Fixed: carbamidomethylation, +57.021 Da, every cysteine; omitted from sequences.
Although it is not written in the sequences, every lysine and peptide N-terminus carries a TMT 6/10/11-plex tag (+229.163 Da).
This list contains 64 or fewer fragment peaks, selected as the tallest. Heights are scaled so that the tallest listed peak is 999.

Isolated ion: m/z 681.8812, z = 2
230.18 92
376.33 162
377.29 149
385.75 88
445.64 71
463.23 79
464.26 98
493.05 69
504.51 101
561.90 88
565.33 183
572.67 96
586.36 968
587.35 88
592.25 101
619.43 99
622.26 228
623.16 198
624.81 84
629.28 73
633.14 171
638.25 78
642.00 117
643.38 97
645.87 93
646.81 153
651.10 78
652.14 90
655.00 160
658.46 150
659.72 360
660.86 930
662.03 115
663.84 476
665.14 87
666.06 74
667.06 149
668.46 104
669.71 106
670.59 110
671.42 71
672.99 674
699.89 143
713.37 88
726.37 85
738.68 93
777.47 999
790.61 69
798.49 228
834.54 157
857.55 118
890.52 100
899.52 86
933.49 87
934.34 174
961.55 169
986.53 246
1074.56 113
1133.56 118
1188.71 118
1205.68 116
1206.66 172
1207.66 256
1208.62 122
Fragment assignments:
mz,ion
377.29,b1
464.26,b2
565.33,b3
586.36,y5
587.35,y5 iso1
672.99,precursor-H2O++
777.47,b5
798.49,y7
890.52,b6
899.52,y8
961.55,b7
986.53,y9
1074.56,b8
1188.71,b9
Possible peptides:
* FSTPDLALNR - secure
Modifications: only the fixed ones
Formula: C58[13C]4H100N15[15N]O18
Bonds covered: 8 of 9
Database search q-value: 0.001
From protein: Nucleus accumbens-associated protein 1 (Nacc1, Q7TSZ8)
Protein positions: 207-216
Protein's organism: Mus musculus
Order taken from the database: P4-D5

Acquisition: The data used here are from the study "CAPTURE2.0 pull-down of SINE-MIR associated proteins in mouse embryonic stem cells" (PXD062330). The sample material stems from Mus musculus. Experimental condition: strain: embryonic stem cells; material: cells; extract: CAPTURE2.0 biotin pull-down (biotinylated dCas9 with MIR-targeting sgRNAs). Cleavage enzyme: trypsin. These are CID spectra acquired on Orbitrap Eclipse. Fragments were measured at unit resolution, so match them within 0.5 m/z.